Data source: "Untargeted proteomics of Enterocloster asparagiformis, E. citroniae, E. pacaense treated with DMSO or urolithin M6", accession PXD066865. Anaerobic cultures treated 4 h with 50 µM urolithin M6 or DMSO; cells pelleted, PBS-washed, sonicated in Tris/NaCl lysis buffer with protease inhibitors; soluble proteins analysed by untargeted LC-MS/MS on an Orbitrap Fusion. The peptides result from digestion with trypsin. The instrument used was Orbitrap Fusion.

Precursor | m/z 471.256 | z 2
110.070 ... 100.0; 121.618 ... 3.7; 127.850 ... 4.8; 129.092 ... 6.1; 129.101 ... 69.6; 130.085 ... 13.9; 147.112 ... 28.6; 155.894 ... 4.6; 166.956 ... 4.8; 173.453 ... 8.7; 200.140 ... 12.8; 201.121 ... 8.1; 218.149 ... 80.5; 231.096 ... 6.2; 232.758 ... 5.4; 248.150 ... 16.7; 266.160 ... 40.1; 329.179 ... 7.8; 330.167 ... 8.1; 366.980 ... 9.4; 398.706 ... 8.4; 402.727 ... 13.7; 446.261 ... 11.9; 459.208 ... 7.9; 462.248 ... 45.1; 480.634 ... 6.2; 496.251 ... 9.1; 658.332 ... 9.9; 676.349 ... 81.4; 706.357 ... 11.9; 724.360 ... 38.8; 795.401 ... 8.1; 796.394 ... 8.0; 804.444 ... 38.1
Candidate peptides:
- HKTEVEAK: almost certain
Matched intensity: 91%; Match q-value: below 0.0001; Observed mass: 940.497 Da
Annotation: 110.070 immonium H; 129.101 y1-H2O; 130.085 y1-NH3; 147.112 y1; 200.140 y2-H2O; 201.121 y2-NH3; 218.149 y2; 231.096 internal-TE; 248.150 b2-H2O; 266.160 b2; 329.179 y3-H2O; 330.167 y3-NH3; 402.727 y7(2+); 446.261 y4; 459.208 internal-TEVE; 462.248 parent-H2O(2+); 496.251 b4; 658.332 y6-H2O; 676.349 y6; 706.357 b6-H2O; 724.360 b6; 795.401 b7; 804.444 y7